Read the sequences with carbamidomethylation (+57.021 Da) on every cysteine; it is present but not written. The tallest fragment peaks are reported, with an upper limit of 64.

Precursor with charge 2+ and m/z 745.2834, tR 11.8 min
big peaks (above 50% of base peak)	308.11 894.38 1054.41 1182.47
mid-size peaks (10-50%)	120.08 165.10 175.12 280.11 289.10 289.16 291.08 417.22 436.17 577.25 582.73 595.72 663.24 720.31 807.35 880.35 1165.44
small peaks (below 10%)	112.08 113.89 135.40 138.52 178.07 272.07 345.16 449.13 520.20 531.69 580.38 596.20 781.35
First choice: FCQCSSE(+14.02)CQNR (prob. 90%)
PTMs: methylation on E7
Elemental formula: C56H88N20O22S3
Intensity explained: 80%
Bond coverage: 9 of 10
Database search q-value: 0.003
Protein: Histone-lysine N-methyltransferase EZH2 (EZH2, Q15910)
Position in protein: 546-556
Taxon: Homo sapiens
Observed mass: 1488.552 Da
Peak annotations: 120.08 (immonium F) | 175.12 (y1) | 280.11 (a2) | 289.10 (int(CQ)) | 289.16 (y2) | 308.11 (b2) | 417.22 (y3) | 436.17 (b3) | 449.13 (int(CQC)) | 577.25 (y4) | 582.73 (y9-H2O²⁺) | 596.20 (b4) | 663.24 (y10-NH3²⁺) | 720.31 (y5) | 807.35 (y6) | 894.38 (y7) | 1054.41 (y8) | 1165.44 (y9-NH3) | 1182.47 (y9)

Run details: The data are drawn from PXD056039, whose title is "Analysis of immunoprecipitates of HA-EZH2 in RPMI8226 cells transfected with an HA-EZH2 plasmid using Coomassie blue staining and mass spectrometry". The sample was prepared from Homo sapiens. Sample conditions: strain: RPMI8226; material: myeloma cell line immunoprecipitate; genotype: transfected with HA-EZH2 plasmid; treatment: anti-HA immunoprecipitation (bait HA-EZH2); extract: anti-HA immunoprecipitate, SDS-PAGE gel band, trypsin digest. The digest was prepared with trypsin. The spectra come from LTQ Orbitrap, and fragmentation was by HCD.